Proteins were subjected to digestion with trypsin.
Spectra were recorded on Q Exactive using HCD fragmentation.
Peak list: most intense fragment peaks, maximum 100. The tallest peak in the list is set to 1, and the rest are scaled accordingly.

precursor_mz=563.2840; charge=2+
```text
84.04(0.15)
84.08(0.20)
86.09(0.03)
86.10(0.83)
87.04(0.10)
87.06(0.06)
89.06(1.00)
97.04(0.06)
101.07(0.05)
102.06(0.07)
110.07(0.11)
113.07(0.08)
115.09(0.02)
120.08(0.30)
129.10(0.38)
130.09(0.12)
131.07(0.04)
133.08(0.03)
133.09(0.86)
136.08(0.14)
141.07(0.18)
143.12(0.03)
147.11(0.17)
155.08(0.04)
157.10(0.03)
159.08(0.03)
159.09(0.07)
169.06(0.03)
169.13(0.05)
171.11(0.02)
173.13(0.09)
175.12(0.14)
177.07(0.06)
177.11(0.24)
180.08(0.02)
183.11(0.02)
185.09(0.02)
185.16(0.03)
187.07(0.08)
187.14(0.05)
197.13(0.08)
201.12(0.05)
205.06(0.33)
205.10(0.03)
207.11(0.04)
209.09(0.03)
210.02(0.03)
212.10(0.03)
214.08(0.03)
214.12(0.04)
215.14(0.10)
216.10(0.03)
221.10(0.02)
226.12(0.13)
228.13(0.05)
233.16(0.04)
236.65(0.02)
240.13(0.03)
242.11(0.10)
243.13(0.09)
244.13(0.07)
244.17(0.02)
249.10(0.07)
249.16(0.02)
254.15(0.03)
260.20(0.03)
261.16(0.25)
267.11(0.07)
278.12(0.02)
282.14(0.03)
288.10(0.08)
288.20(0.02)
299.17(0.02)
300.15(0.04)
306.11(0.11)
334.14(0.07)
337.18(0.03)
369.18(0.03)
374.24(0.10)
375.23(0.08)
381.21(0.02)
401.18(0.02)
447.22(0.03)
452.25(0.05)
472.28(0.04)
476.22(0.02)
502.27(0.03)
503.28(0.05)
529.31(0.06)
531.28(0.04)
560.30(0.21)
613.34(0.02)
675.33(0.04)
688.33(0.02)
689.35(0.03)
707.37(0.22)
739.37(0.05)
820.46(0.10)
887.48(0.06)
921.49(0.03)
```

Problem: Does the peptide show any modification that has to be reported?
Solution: Yes, the peptide bears oxidation on M1.

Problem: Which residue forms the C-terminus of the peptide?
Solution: That is lysine (K).

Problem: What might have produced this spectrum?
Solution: M[Oxidation]GTLFGELNK, probability 99%

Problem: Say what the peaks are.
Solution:
L/I immonium: 86.10
y1-H2O: 129.10
b2: 205.06
F immonium: 120.08
y2: 261.16
y6: 707.37
y5: 560.30
K-NH3 immonium: 84.08
b2-CH4SO: 141.07
y1: 147.11
E-H2O immonium: 84.04
y1-NH3: 130.09
b3: 306.11
y3: 374.24
b3-CH4SO: 242.11
y7: 820.46
b3-H2O: 288.10
FGE internal: 334.14
E immonium: 102.06
y2-NH3: 244.13
a2: 177.07
N immonium: 87.06
y8-H2O^2: 452.25
y4: 503.28
GEL internal: 300.15
precursor-CH4SO^2: 531.28
LFGE internal: 447.22
y8: 921.49
GEL-H2O internal: 282.14
b5-CH4SO: 502.27
y6-H2O: 689.35
b4-H2O: 401.18
a3: 278.12

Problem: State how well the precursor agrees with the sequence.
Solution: Error -0.1 ppm vs. calculated m/z 563.2841.

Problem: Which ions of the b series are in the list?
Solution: b2 and b3.

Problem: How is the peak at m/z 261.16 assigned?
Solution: Identity of m/z 261.16: y2 - the last 2 residues (NK), charge 1+.

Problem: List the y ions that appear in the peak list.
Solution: y1, y2, y3, y4, y5, y6, y7 and y8.